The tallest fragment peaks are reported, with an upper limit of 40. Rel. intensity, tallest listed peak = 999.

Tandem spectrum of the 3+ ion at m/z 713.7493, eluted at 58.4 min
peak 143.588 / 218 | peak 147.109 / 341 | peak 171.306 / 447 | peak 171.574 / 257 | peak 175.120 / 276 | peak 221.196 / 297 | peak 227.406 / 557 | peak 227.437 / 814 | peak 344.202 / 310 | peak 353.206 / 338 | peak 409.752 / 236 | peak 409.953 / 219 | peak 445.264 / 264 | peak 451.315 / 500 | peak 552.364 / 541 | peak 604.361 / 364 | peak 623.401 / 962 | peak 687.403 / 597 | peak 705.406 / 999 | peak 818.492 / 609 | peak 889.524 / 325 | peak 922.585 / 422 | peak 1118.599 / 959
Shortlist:
1. (+304.21)-GLETIANDVVSLATK(+304.21) (0.99)
Elemental formula: C80[13C]14H163N23[15N]2O30
Monoisotopic mass: 2138.2408 Da
Explained intensity: 58%
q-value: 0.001
Fragment matches:
m/z 705.41: b4
m/z 623.40: y3
m/z 1118.60: b8
m/z 818.49: b5
m/z 687.40: b4-H2O
m/z 552.36: y2
m/z 451.32: y1
m/z 922.59: y6
m/z 604.36: b3
m/z 889.52: b6

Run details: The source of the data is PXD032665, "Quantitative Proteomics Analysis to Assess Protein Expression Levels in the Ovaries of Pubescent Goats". The sample was sourced from Capra hircus. Sample conditions: strain: Anhui white goat; material: ovary; itraq mix: prepubertal and pubertal ovaries. For digestion, trypsin was used. The spectra were recorded on Q Exactive HF.